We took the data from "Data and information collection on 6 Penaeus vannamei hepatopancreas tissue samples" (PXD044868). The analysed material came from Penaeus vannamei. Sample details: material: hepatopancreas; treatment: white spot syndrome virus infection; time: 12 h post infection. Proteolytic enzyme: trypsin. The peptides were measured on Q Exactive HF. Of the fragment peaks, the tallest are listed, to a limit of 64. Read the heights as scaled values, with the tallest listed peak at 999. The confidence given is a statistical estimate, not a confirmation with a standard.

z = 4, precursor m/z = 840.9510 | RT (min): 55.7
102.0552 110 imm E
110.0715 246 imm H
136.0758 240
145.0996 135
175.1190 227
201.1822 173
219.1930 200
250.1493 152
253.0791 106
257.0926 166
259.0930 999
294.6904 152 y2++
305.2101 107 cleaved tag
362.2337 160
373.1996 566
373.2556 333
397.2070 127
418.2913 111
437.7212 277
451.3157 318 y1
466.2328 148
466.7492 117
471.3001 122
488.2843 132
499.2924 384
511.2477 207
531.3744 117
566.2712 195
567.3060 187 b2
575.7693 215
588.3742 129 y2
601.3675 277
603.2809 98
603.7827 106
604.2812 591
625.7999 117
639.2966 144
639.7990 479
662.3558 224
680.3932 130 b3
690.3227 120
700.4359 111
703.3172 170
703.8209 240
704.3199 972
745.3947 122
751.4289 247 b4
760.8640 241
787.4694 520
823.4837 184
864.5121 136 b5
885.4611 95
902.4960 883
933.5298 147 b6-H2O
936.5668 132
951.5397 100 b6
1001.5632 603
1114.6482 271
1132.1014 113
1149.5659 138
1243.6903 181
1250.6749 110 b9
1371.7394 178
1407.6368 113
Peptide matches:
1. [iTRAQ8plex]-FDLALSLGELEVC[Carbamidomethyl]HQLAVEAGSEHK[iTRAQ8plex], probable
Mods: an iTRAQ 8-plex tag on the N-terminus, carbamidomethylation on C13 and an iTRAQ 8-plex tag on K25 | Precursor mass error: +3.1 ppm | Explained intensity: 14% | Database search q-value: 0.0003 | Observed mass: 3359.775 Da | Stretches of unproven order: F1-D2, L7-E9, L10-E23